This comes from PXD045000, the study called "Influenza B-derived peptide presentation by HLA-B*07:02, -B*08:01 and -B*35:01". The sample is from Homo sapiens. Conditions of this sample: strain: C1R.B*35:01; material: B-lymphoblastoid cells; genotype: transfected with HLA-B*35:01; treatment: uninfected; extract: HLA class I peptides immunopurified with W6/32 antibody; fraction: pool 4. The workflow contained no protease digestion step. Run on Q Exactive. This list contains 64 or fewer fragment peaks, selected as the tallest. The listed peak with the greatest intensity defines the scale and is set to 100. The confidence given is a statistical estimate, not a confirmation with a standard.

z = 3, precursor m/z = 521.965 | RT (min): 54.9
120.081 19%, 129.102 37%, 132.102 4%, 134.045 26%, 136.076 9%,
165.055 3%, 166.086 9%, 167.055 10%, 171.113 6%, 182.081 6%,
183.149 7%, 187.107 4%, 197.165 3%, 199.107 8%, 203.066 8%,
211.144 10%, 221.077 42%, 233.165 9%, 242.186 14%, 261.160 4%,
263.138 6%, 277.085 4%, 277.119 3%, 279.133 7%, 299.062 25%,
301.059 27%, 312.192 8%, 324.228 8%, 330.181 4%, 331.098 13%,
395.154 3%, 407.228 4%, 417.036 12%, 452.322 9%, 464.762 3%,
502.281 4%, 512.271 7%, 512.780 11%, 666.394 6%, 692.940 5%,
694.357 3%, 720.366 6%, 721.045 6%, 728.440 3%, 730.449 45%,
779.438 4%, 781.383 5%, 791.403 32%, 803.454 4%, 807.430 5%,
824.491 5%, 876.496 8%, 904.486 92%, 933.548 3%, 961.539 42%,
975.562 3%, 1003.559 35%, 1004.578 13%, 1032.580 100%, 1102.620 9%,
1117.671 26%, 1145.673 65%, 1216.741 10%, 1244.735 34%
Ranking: {"KLPSVEGLHAIVVSD": 0.99}
Molecular formula: C70H118N18O22
Cleavages seen: 8 of 14
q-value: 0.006
Species: Homo sapiens
Observed mass: 1562.873 Da
Order taken from the database: K1-L2, P3-L8
Peak annotations:
120.081 19% <n/a>, 129.102 37% <n/a>, 132.102 4% <n/a>, 134.045 26% <y1>, 136.076 9% <n/a>,
165.055 3% <n/a>, 166.086 9% <n/a>, 167.055 10% <n/a>, 171.113 6% <n/a>, 182.081 6% <n/a>,
183.149 7% <n/a>, 187.107 4% <n/a>, 197.165 3% <n/a>, 199.107 8% <n/a>, 203.066 8% <y2-H2O>,
211.144 10% <n/a>, 221.077 42% <y2>, 233.165 9% <n/a>, 242.186 14% <b2>, 261.160 4% <n/a>,
263.138 6% <n/a>, 277.085 4% <n/a>, 277.119 3% <n/a>, 279.133 7% <n/a>, 299.062 25% <n/a>,
301.059 27% <n/a>, 312.192 8% <n/a>, 324.228 8% <n/a>, 330.181 4% <n/a>, 331.098 13% <n/a>,
395.154 3% <n/a>, 407.228 4% <n/a>, 417.036 12% <n/a>, 452.322 9% <n/a>, 464.762 3% <n/a>,
502.281 4% <n/a>, 512.271 7% <n/a>, 512.780 11% <n/a>, 666.394 6% <n/a>, 692.940 5% <n/a>,
694.357 3% <n/a>, 720.366 6% <n/a>, 721.045 6% <n/a>, 728.440 3% <n/a>, 730.449 45% <n/a>,
779.438 4% <n/a>, 781.383 5% <n/a>, 791.403 32% <n/a>, 803.454 4% <n/a>, 807.430 5% <n/a>,
824.491 5% <b8>, 876.496 8% <n/a>, 904.486 92% <n/a>, 933.548 3% <a9>, 961.539 42% <b9>,
975.562 3% <n/a>, 1003.559 35% <n/a>, 1004.578 13% <n/a>, 1032.580 100% <b10>, 1102.620 9% <n/a>,
1117.671 26% <a11>, 1145.673 65% <b11>, 1216.741 10% <a12>, 1244.735 34% <b12>